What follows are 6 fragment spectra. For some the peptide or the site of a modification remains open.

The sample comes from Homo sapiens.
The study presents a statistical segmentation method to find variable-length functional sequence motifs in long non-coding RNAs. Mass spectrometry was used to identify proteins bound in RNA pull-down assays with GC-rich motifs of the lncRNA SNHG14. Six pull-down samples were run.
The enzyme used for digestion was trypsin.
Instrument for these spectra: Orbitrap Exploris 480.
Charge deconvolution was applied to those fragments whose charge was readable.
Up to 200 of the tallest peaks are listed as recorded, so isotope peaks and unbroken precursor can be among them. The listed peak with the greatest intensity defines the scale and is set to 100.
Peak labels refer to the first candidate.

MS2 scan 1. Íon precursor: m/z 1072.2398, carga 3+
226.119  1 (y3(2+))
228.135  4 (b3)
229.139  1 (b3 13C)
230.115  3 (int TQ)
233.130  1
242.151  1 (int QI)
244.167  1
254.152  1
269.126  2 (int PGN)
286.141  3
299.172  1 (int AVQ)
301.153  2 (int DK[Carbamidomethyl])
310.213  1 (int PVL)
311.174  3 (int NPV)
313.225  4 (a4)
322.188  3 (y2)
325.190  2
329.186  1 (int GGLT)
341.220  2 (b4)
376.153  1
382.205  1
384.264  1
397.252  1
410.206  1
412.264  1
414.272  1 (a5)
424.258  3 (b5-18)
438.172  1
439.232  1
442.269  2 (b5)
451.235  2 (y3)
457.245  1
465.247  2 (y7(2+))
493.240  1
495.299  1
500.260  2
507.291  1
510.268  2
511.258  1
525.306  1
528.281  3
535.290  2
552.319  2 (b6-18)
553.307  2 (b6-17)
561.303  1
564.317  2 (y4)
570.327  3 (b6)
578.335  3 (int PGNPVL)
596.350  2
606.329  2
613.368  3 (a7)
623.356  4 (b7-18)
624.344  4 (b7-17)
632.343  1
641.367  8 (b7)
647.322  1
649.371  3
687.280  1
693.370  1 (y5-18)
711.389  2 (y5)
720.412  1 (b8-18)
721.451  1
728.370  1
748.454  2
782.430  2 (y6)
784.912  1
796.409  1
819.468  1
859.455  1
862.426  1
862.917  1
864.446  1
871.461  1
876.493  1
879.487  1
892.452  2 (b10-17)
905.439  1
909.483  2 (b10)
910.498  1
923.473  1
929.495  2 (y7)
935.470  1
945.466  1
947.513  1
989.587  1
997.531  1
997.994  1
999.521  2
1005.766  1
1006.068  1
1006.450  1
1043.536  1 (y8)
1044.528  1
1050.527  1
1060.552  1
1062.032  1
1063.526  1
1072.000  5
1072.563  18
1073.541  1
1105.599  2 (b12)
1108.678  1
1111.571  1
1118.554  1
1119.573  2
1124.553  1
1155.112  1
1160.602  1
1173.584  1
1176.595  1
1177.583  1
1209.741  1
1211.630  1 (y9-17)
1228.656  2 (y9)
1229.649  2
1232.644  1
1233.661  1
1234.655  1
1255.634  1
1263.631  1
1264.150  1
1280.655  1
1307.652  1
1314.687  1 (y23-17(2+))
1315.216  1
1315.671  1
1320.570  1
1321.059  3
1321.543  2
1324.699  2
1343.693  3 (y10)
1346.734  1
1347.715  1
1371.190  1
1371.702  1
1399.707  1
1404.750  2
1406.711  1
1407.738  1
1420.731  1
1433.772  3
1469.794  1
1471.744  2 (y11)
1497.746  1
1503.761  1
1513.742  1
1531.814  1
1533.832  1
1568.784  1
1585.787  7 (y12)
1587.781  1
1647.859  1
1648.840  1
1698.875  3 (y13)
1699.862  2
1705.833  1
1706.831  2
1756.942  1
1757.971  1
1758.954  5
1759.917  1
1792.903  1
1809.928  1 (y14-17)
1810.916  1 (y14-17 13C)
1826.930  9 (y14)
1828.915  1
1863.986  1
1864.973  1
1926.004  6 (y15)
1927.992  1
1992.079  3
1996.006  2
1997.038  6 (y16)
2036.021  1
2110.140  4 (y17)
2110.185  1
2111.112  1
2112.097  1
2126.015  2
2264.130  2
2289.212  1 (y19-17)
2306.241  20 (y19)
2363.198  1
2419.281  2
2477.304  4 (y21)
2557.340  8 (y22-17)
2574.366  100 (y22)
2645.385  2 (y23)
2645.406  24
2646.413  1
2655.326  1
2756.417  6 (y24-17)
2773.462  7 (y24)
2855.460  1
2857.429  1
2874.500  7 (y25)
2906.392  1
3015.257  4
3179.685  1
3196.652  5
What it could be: {"LGGLTQAPGNPVLAVQINQDK[Carbamidomethyl]NFAFLEFR": "90%"}
Formula: C146H228N40O42
Mass error: +1.3 ppm
Source protein: Splicing factor U2AF 65 kDa subunit (U2AF2, P26368)
Species: Homo sapiens

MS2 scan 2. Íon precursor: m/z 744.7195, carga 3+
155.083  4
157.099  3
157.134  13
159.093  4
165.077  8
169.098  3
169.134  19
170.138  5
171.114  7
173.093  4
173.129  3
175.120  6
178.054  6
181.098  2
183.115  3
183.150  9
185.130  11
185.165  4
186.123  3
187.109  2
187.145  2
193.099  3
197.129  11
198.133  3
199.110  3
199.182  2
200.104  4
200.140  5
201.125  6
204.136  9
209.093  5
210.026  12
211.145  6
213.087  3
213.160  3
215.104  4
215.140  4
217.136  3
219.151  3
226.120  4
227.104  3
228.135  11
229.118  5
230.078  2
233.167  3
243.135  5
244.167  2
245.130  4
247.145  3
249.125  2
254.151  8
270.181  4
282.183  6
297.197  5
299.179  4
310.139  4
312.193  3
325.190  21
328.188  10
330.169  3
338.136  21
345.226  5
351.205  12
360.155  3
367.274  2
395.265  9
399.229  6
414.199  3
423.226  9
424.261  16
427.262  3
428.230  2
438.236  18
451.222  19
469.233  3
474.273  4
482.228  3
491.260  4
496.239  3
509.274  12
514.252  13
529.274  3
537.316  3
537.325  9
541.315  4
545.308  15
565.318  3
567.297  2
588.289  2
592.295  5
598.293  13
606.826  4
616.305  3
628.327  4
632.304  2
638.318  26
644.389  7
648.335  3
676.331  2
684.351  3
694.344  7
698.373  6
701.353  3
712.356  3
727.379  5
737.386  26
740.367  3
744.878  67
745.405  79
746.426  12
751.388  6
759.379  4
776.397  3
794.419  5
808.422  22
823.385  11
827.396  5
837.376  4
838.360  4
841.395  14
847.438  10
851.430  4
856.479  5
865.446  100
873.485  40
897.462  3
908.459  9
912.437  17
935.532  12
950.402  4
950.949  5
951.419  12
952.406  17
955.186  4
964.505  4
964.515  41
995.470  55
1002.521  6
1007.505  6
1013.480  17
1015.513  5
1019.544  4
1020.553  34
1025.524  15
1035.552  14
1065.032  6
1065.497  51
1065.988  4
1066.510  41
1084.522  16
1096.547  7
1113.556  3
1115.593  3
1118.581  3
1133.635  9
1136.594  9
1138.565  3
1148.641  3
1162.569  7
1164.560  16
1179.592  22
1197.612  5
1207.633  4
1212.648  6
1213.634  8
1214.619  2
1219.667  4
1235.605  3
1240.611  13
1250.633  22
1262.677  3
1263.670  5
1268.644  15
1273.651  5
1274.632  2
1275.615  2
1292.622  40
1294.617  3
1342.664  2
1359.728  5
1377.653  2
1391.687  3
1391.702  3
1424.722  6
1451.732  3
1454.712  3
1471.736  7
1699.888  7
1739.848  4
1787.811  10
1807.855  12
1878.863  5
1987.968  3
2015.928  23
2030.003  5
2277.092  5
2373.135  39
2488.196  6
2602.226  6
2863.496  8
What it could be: unidentified

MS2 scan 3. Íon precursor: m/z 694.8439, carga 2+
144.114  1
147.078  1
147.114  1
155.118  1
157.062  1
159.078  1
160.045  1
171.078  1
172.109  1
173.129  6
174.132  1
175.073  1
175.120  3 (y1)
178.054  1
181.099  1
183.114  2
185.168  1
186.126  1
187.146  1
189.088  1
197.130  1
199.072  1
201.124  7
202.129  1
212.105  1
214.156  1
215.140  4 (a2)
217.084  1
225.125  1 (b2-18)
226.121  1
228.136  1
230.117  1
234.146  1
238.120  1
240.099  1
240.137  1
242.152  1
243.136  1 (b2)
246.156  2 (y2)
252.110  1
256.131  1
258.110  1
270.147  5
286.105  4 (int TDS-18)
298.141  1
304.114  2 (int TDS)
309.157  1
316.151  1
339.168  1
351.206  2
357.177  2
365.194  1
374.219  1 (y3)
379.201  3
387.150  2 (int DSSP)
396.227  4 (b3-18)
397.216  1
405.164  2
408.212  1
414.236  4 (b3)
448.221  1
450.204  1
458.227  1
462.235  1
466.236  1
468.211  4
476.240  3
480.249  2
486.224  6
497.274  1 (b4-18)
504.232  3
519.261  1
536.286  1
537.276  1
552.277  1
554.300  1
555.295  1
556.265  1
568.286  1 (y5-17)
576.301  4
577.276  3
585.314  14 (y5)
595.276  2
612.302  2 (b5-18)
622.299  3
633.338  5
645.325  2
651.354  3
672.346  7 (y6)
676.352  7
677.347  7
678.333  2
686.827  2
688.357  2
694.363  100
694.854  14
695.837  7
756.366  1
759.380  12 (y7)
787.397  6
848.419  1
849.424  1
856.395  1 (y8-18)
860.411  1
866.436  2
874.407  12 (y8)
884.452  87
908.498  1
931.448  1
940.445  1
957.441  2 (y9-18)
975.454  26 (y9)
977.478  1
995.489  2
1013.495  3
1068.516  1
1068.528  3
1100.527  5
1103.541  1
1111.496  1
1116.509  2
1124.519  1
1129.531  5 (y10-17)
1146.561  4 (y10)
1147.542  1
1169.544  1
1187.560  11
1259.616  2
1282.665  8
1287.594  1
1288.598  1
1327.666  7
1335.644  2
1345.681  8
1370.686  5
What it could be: {"ELK[Carbamyl]TDSSPNQAR": "90%"}
Formula: C55H93N19O23
Mass error: +2.9 ppm
Source protein: Polypyrimidine tract-binding protein 1 (PTBP1, P26599)
Species: Homo sapiens

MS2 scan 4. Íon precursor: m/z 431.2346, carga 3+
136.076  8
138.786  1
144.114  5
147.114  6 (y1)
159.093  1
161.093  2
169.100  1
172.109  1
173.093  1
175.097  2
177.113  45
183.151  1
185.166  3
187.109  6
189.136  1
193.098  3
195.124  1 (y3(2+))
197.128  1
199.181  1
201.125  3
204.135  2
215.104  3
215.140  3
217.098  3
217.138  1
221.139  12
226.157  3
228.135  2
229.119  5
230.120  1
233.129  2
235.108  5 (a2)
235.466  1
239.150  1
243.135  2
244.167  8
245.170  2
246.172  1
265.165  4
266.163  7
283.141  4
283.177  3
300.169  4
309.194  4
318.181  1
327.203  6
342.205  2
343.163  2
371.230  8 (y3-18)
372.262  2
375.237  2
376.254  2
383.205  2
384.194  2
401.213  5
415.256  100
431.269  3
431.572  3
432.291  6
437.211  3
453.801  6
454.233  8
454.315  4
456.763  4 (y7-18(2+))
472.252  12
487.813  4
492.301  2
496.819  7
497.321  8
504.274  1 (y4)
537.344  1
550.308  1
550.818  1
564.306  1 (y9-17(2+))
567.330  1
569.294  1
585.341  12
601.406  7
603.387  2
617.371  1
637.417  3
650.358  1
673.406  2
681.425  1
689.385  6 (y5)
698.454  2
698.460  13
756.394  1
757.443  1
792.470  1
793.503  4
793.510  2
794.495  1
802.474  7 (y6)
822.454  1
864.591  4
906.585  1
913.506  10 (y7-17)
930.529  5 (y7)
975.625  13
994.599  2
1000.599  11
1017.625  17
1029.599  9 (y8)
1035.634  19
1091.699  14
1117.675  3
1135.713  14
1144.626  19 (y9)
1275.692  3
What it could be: {"FDVQLK[Carbamidomethyl]DLEK": "40%"}

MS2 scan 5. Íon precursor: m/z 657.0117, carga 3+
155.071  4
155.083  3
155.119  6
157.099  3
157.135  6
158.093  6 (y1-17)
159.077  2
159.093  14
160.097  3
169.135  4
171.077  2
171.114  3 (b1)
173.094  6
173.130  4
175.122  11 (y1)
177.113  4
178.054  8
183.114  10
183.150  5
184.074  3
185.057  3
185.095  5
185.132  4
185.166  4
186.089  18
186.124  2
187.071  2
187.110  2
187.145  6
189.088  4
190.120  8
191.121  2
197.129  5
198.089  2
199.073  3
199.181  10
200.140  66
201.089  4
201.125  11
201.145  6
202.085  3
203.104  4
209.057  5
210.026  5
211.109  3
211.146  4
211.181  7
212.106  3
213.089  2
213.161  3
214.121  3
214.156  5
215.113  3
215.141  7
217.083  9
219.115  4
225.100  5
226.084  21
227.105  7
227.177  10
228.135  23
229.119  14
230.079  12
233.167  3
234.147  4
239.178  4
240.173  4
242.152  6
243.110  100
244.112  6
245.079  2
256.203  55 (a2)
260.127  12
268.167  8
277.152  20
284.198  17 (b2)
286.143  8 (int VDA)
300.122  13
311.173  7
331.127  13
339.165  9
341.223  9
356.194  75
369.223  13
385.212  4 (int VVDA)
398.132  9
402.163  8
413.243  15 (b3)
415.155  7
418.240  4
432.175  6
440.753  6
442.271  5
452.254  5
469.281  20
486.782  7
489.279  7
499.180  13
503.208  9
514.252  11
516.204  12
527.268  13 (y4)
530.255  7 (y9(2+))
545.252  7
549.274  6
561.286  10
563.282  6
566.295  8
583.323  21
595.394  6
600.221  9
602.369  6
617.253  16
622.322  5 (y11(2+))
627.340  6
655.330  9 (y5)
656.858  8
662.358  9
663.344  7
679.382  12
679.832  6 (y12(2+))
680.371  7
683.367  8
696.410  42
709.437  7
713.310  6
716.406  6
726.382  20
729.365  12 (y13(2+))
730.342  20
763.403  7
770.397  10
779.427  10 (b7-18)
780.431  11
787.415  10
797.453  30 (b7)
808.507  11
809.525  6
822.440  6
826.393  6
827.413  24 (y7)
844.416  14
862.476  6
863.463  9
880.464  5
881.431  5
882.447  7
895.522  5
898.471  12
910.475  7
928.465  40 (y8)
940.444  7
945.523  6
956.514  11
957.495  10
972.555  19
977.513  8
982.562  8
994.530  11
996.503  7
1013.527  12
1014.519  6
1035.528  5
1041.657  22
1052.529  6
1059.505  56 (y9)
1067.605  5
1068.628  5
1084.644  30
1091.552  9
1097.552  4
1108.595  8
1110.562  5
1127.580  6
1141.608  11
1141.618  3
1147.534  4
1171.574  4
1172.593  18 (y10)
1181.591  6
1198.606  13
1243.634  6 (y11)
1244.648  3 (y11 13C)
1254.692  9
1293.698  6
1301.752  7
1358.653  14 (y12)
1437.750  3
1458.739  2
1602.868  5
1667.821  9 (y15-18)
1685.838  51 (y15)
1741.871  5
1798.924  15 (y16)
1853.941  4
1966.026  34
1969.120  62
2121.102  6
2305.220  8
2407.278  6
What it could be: {"[Carbamidomethyl]-IIEVVDAIMTTAQSHQR": "65%", "IIE[Carbamidomethyl]VVDAIMTTAQSHQR": "10%"}

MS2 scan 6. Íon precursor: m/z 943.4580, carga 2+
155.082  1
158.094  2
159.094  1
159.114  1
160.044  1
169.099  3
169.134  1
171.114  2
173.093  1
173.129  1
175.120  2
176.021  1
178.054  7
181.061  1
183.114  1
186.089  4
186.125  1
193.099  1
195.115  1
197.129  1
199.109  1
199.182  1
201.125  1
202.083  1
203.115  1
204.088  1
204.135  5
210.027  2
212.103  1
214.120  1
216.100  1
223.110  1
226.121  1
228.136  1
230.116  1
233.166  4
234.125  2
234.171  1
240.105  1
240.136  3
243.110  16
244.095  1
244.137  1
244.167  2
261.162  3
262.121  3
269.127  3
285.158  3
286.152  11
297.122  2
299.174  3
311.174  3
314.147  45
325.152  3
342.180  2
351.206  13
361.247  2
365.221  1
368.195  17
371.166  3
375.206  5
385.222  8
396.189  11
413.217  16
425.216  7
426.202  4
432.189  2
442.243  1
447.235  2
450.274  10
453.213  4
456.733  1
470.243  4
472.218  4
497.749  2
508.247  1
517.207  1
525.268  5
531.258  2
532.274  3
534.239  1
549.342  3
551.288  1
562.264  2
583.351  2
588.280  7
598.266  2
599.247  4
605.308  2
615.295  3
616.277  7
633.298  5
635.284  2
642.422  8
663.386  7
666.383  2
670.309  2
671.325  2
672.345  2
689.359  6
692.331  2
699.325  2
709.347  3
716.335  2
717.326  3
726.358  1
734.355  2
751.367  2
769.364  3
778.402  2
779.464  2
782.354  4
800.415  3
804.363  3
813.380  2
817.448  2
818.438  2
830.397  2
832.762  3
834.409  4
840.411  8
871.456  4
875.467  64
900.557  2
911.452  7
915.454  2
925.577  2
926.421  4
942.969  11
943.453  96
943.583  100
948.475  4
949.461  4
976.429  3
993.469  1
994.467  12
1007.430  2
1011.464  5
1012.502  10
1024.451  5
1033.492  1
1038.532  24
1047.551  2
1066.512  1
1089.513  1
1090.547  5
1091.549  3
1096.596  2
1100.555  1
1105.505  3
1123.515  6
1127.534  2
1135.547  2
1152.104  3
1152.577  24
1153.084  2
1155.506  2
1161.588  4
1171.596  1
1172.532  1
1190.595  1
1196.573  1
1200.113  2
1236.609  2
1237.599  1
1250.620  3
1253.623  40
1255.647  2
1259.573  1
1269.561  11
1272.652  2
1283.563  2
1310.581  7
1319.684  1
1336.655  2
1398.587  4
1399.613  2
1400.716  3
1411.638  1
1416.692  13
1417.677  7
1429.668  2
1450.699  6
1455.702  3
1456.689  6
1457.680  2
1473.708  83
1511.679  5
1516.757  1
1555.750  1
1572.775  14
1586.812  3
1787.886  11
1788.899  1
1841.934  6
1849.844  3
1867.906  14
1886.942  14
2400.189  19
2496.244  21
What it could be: no peptide assigned